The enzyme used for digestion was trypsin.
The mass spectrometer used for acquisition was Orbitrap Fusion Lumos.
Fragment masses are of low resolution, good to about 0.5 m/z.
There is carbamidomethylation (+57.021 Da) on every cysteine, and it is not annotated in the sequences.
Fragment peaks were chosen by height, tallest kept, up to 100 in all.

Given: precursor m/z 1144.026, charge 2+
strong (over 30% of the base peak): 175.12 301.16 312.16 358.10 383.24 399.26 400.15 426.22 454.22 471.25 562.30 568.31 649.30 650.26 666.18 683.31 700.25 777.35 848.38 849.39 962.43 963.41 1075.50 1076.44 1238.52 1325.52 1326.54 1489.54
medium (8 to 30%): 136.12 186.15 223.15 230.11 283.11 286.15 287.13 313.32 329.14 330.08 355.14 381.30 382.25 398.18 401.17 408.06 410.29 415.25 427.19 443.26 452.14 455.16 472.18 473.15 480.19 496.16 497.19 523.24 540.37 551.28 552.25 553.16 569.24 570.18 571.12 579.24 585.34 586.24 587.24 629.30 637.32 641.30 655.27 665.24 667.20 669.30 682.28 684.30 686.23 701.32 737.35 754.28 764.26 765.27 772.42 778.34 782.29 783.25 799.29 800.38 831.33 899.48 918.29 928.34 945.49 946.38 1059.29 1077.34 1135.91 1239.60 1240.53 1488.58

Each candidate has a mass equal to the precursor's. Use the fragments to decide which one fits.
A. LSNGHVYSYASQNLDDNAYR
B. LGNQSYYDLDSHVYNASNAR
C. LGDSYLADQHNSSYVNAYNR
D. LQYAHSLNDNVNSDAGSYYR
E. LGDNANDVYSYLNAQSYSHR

E fits best.

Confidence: confident
Peak assignments: 962.43 -> y8 or b9; 649.30 -> y5; 175.12 -> y1; 1075.50 -> y9; 848.38 -> y7; 399.26 -> y3; 1076.44 -> y9 iso1; 683.31 -> b7-NH3; 777.35 -> y6; 312.16 -> y2; 1325.52 -> y11; 454.22 -> b5-NH3; 700.25 -> b7; 849.39 -> y7 iso1; 562.30 -> y4; 1238.52 -> y10; 471.25 -> b5; 568.31 -> b6-NH3; 701.32 -> b7 iso1; 945.49 -> y8-NH3 or b9-NH3; 585.34 -> b6; 1239.60 -> y10 iso1; 1488.58 -> y12; 778.34 -> y6 iso1; 782.29 -> b8-NH3; 799.29 -> b8; 455.16 -> b5-NH3 iso1; 286.15 -> b3; 682.28 -> b7-H2O; 684.30 -> b7-NH3 iso1; 831.33 -> y7-NH3; 382.25 -> b4-H2O or y3-NH3; 136.12 -> Imm-Y; 443.26 -> a5